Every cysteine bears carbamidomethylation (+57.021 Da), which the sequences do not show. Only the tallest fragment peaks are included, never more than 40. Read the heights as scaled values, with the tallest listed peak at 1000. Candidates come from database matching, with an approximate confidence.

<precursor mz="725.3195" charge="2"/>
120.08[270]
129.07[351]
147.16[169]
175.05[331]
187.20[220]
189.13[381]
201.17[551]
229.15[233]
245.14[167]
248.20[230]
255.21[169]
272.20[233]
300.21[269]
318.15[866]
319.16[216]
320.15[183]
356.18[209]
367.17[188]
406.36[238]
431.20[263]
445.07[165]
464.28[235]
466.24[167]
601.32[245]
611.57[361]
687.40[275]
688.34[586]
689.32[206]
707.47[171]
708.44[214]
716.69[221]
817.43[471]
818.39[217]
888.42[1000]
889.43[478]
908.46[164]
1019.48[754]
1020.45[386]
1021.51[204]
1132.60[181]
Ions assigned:
175.05 y1
464.28 y4
601.32 y5
688.34 y6
817.43 y7
888.42 y8
445.07 y8 2+
1019.48 y9
1132.60 y10
189.13 b2
318.15 b3
431.20 b4
300.21 b3-H2O
689.32 y6 M+1
818.39 y7 M+1
889.43 y8 M+1
1020.45 y9 M+1
First choice: MGELMAESHASMR (99%)
Monoisotopic mass: 1448.6210 Da; Backbone bonds with an ion: 9 of 12; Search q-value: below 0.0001; Source protein: Galactokinase (galK, P0A6T4); Position in protein: 290-302; Species: Escherichia coli; Measured neutral mass: 1448.624 Da; Residues whose order the peaks leave open: M1-G2, A10-M12

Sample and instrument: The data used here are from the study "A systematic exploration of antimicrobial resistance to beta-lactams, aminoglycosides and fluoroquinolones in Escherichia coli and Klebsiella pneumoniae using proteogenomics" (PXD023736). Sample origin: Escherichia coli. Experimental condition: material: cell pellet; medium: Mueller-Hinton II broth; time: overnight culture. Enzyme used for proteolysis: trypsin. For these measurements the instrument was Orbitrap Fusion Lumos and fragmentation was done by HCD. Low-resolution MS/MS; allow 0.5 m/z on fragment masses.